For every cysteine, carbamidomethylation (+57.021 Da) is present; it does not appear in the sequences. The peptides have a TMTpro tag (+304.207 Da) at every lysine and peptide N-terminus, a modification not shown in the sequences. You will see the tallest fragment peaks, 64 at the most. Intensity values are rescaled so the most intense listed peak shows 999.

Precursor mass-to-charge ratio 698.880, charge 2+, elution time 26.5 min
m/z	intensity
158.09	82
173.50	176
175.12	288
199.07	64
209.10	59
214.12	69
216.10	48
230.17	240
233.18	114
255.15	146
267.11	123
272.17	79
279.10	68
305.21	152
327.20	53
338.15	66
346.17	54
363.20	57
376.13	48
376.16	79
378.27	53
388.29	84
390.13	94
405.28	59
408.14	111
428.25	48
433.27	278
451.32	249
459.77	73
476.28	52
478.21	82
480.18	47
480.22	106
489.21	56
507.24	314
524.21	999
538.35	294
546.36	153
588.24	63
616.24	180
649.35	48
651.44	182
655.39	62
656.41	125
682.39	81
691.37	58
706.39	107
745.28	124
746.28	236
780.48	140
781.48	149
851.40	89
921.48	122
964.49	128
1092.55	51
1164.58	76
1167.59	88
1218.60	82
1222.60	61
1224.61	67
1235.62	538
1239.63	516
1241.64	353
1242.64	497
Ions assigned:
y1-17	158.09
y1	175.12
intact tag	305.21
y3-17	346.17
y3	363.20
a1	405.28
b1	433.27
y4	476.28
b2	546.36
y6	691.37
b3	706.39
y7	851.40
b5	921.48
y8	964.49
Best candidate: QICSQLSTR, very strong, 99%
Chemical formula: C51[13C]7H102N16[15N]2O19S; Calculated monoisotopic mass: 1395.7465 Da; Explained intensity: 18%; Bonds covered: 6 of 8; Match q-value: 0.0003; Species: Rattus norvegicus; Measured neutral mass: 1395.745 Da

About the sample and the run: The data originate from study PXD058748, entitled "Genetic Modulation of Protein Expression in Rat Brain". The sample analysed here came from Rattus norvegicus. The sample: material: whole brain. Digestion of the proteins employed trypsin. MS/MS on Orbitrap Fusion, fragmentation by HCD.